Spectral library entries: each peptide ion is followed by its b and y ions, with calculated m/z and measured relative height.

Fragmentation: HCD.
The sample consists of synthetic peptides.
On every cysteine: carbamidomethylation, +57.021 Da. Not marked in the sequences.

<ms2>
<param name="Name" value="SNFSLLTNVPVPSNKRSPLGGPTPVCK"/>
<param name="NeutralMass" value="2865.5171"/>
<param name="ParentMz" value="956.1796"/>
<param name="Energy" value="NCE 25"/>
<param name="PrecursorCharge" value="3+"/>
<mz_values>147.1128 202.0822 307.1435 349.1506 436.1827 503.2646 549.2667 634.8427 662.3508 763.3985 799.4276 815.4080 847.9540 877.4414 897.4882 921.4971 946.0145 976.5098 995.5488 1026.5654 1052.5702 1103.0941 1159.6361 1172.6310 1182.6372 1216.1781 1259.6941 1280.6978 1333.2284 1360.7130</mz_values>
<intensity_values>2 11 5 6 5 6 7 1 7 4 1 1 24 2 2 1 100 17 17 2 31 50 35 1 3 8 12 2 3 2</intensity_values>
<label>"y1" "b2" "y2" "b3" "b4" "y4" "b5" "y12²⁺" "b6" "b7" "y15²⁺" "y8" "y16²⁺" "b8" "y17²⁺" "b17²⁺" "y18²⁺" "b9" "y19²⁺" "b19²⁺" "y20²⁺" "y21²⁺" "y22²⁺" "b11" "b23²⁺" "y23²⁺" "y24²⁺" "b25²⁺" "y25²⁺" "b26²⁺"</label>
</ms2>

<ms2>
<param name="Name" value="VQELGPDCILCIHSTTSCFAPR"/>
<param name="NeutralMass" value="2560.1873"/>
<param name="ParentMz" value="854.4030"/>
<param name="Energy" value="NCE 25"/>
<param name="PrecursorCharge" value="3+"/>
<mz_values>175.1190 228.1343 272.1717 343.2088 357.1768 470.2609 490.2773 527.2824 582.2667 638.8088 650.3079 718.8241 737.3399 775.3661 831.9081 838.3876 911.9235 912.9346 939.4353 969.4370 1012.4768 1017.9633 1026.4673 1046.4741 1103.0161 1163.5262 1167.5374 1276.6102 1436.6410 1549.7250</mz_values>
<intensity_values>1 72 3 3 63 19 2 11 3 1 2 8 2 9 4 4 9 3 4 4 1 53 8 100 34 9 52 3 3 2</intensity_values>
<label>"y1" "b2" "y2" "y3" "b3" "b4" "y4" "b5" "y10²⁺" "y11²⁺" "y5" "y12²⁺" "y6" "y13²⁺" "y14²⁺" "y7" "y15²⁺" "b16²⁺" "y8" "y16²⁺" "b9" "y17²⁺" "y9" "y18²⁺" "y19²⁺" "y10" "y20²⁺" "y11" "y12" "y13"</label>
</ms2>

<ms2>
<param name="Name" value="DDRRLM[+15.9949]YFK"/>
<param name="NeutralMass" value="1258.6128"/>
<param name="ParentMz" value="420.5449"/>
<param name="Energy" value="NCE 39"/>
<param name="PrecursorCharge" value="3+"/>
<mz_values>147.1128 231.0612 272.1353 294.1812 328.6774 387.1623 402.1951 437.2362 457.2445 483.7267 543.2634 604.2800 656.3475</mz_values>
<intensity_values>80 5 69 36 70 11 100 4 11 10 29 4 8</intensity_values>
<label>"y1" "b2" "b4²⁺" "y2" "b5²⁺" "b3" "b6²⁺" "y6²⁺" "y3" "b7²⁺" "b4" "y4" "b5"</label>
</ms2>

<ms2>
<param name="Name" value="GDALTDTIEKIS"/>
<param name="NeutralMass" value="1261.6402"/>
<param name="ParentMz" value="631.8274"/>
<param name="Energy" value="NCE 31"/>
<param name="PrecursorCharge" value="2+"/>
<mz_values>106.0499 173.0557 219.1339 244.0928 347.2289 357.1768 458.2245 476.2715 589.3555 674.2991 690.4033 787.3832 805.4302 906.4778 916.4258 1019.5619 1044.5208 1157.6049</mz_values>
<intensity_values>11 14 11 100 28 17 13 22 10 11 13 14 23 69 14 13 10 5</intensity_values>
<label>"y1" "b2" "y2" "b3" "y3" "b4" "b5" "y4" "y5" "b7" "y6" "b8" "y7" "y8" "b9" "y9" "b10" "b11"</label>
</ms2>

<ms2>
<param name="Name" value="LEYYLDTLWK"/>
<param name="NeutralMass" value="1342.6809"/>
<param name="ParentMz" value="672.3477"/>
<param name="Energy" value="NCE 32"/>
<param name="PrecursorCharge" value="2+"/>
<mz_values>147.1128 243.1339 333.1921 406.1973 547.3239 551.2844 662.3508 775.4349 938.4982 1101.5615</mz_values>
<intensity_values>73 100 34 8 10 10 25 27 34 41</intensity_values>
<label>"y1" "b2" "y2" "b3" "y4" "y8²⁺" "y5" "y6" "y7" "y8"</label>
</ms2>

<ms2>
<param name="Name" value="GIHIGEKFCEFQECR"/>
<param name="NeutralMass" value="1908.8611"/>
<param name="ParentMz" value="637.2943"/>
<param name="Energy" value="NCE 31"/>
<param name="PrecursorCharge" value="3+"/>
<mz_values>171.1128 175.1190 308.1717 335.1496 421.2558 464.1922 586.2819 592.2508 607.3198 652.2816 739.3192 745.3136 801.8556 868.3618 870.3851 1028.3925 1175.4608</mz_values>
<intensity_values>21 36 100 28 19 18 13 29 18 23 45 92 95 30 35 30 15</intensity_values>
<label>"b2" "y1" "b3" "y2" "b4" "y3" "b10²⁺" "y4" "b6" "y9²⁺" "y5" "y11²⁺" "y12²⁺" "y6" "y13²⁺" "y7" "y8"</label>
</ms2>

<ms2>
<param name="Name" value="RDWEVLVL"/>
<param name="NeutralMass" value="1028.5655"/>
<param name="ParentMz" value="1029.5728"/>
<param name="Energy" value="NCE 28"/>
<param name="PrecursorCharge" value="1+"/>
<mz_values>272.1353 587.2573 686.3256 799.4097 898.4781</mz_values>
<intensity_values>61 67 35 39 100</intensity_values>
<label>"b2" "b4" "b5" "b6" "b7"</label>
</ms2>

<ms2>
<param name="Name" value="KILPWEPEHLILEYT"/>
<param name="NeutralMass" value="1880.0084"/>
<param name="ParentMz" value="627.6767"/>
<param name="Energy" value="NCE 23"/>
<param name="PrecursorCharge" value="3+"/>
<mz_values>120.0655 242.1863 283.1288 319.7049 355.2704 384.2262 412.1714 452.3231 525.2555 557.7926 565.8033 622.3453 638.4025 678.8873 735.4294 767.4450 799.9507 881.4824 993.5404 1114.5779 1130.5994 1243.6833</mz_values>
<intensity_values>72 3 41 1 15 1 2 1 1 1 8 100 3 20 19 6 69 19 1 1 1 1</intensity_values>
<label>"y1" "b2" "y2" "b5²⁺" "b3" "b6²⁺" "y3" "b4" "y4" "y9²⁺" "b9²⁺" "b10²⁺" "b5" "b11²⁺" "b12²⁺" "b6" "b13²⁺" "b14²⁺" "b8" "y9" "b9" "b10"</label>
</ms2>

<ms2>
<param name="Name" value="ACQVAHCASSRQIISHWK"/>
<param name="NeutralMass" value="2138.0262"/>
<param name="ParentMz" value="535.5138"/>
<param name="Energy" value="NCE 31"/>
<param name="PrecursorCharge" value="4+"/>
<mz_values>147.1128 232.0750 333.1921 334.1527 360.1336 459.2020 470.2510 537.2720 557.2831 560.9511 593.9739 621.3411 636.6601 656.8597 690.0037 736.8750 791.8825 805.4044 835.3985 840.9230 890.4572</mz_values>
<intensity_values>100 77 65 5 15 5 6 55 17 56 61 19 64 38 88 93 12 47 6 74 20</intensity_values>
<label>"y1" "b2" "y2" "b6²⁺" "b3" "b4" "y3" "y13³⁺" "y4" "y14³⁺" "y15³⁺" "y10²⁺" "y16³⁺" "y11²⁺" "y17³⁺" "y12²⁺" "b14²⁺" "y13²⁺" "b15²⁺" "y14²⁺" "y15²⁺"</label>
</ms2>

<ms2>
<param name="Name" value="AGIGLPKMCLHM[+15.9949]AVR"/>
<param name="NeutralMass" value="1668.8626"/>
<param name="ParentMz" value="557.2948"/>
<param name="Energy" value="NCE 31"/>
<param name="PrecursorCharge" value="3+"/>
<mz_values>129.0659 175.1190 242.1499 274.1874 299.1714 315.1630 345.2245 371.7051 412.2554 451.7204 492.2599 517.2407 581.2881 589.8123 629.3188 629.8145 686.3565 714.8672 742.4028 748.3828 771.4093 799.9200 902.4335 928.4743 1033.4740 1041.5583 1161.5690 1258.6217</mz_values>
<intensity_values>3 14 6 1 22 4 5 1 4 1 7 7 8 2 8 100 8 37 3 1 4 4 6 2 7 1 1 1</intensity_values>
<label>"b2" "y1" "b3" "y2" "b4" "y5²⁺" "y3" "y6²⁺" "b5" "y7²⁺" "y4" "y8²⁺" "y9²⁺" "b11²⁺" "y5" "y10²⁺" "y11²⁺" "y12²⁺" "y6" "b14²⁺" "y13²⁺" "y14²⁺" "y7" "b9" "y8" "b10" "y9" "y10"</label>
</ms2>

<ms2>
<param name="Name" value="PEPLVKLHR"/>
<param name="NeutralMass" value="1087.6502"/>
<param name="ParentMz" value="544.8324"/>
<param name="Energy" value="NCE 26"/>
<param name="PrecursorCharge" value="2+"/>
<mz_values>175.1190 227.1026 425.2619 431.7847 437.2395 496.3060 553.3569 652.4253 765.5094 862.5621</mz_values>
<intensity_values>10 22 5 100 2 5 8 7 4 37</intensity_values>
<label>"y1" "b2" "y3" "y7²⁺" "b4" "y8²⁺" "y4" "y5" "y6" "y7"</label>
</ms2>

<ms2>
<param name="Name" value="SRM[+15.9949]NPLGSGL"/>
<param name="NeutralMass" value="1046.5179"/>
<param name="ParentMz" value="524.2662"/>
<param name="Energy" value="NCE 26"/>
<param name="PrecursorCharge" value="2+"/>
<mz_values>132.1019 189.1234 244.1404 276.1554 301.6394 333.1768 386.6922 430.2082 458.7189 505.2188 543.3137 715.3556 772.3770 859.4091 916.4305</mz_values>
<intensity_values>83 49 45 20 13 25 7 19 20 39 23 100 41 45 45</intensity_values>
<label>"y1" "y2" "b2" "y3" "b5²⁺" "y4" "b7²⁺" "b8²⁺" "b9²⁺" "b4" "y6" "b6" "b7" "b8" "b9"</label>
</ms2>

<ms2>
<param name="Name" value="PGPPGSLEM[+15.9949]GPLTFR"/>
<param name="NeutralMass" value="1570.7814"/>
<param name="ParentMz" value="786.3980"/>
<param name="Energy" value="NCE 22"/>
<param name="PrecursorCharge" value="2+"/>
<mz_values>155.0815 175.1190 252.1343 322.1874 349.1870 406.2085 423.2350 493.2405 606.3246 633.3719 660.8345 690.3933 709.3608 735.3672 737.8716 837.4287 882.4026 939.4241 966.4713 1079.5554 1149.5609 1166.5874 1223.6089 1250.6085 1320.6616 1397.6770 1417.7144</mz_values>
<intensity_values>4 1 3 2 2 1 2 1 2 1 1 2 100 2 15 2 1 1 3 1 1 1 2 1 9 1 1</intensity_values>
<label>"b2" "y1" "b3" "y2" "b4" "b5" "y3" "b6" "b7" "y5" "y12²⁺" "y6" "y13²⁺" "b8" "y14²⁺" "y7" "b9" "b10" "y8" "y9" "b12" "y10" "y11" "b13" "y12" "b14" "y13"</label>
</ms2>

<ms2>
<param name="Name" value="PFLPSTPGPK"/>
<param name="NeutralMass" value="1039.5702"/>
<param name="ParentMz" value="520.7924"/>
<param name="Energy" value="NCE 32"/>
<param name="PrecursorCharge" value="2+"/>
<mz_values>147.1128 244.1656 245.1284 301.1870 342.1898 358.2125 398.2398 398.7318 499.2875 586.3195 683.3723 796.4564 943.5247</mz_values>
<intensity_values>4 4 93 1 8 17 28 2 3 5 100 34 15</intensity_values>
<label>"y1" "y2" "b2" "y3" "y7²⁺" "b3" "y4" "y8²⁺" "y5" "y6" "y7" "y8" "y9"</label>
</ms2>